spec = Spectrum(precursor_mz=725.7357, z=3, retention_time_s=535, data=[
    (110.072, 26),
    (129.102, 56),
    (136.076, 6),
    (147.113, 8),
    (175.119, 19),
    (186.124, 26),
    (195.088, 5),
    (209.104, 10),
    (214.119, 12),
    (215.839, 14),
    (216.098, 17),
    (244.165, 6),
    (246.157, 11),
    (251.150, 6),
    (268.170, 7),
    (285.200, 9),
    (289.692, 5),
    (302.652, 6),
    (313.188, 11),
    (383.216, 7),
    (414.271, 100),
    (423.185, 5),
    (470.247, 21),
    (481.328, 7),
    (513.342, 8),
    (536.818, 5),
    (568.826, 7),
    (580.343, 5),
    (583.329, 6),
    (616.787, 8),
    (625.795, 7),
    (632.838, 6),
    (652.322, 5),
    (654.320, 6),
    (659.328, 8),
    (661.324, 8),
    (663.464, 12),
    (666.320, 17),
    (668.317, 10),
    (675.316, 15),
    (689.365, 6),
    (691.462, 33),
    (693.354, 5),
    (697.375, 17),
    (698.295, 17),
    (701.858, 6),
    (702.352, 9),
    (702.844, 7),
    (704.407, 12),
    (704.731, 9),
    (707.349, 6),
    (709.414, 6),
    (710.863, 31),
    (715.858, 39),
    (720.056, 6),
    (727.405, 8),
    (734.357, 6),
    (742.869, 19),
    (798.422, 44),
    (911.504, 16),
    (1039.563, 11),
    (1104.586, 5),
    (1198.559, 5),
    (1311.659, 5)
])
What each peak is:
414.27  b8-H2O^2+
798.42  y7
691.46  b6
110.07  imm H
470.25  y4
175.12  y1
742.87  y14^2+
697.38  y6
216.10  int(TN)
911.50  y8
663.46  a6
1039.56  y9
246.16  y2
209.10  int(HA)
285.20  b2
383.22  y3
481.33  b4
720.06  precursor-NH3^3+
632.84  b12^2+
583.33  y5
734.36  y14-NH3^2+
289.69  b5^2+
Likeliest peptide: KRPVPIPGSGM(+15.99)QLTNISHAR (prob. 0.99)
Elemental formula: C93H159N31O27S
Calculated monoisotopic mass: 2174.1742 Da
Mass error: +5.1 ppm
Neutral mass: 2174.185 Da
Residues the ladder does not order: K1-R2, P3-V4, P7-M11

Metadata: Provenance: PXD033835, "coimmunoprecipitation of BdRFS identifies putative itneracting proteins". Sampled organism(s): Brachypodium distachyon. Sample conditions: material: leaf; health: healthy; extract: co-immunoprecipitation eluate, in-gel trypsin digest. Proteolysis: trypsin. The peptide ions were fragmented by HCD; the mass spectrometer was Q Exactive HF.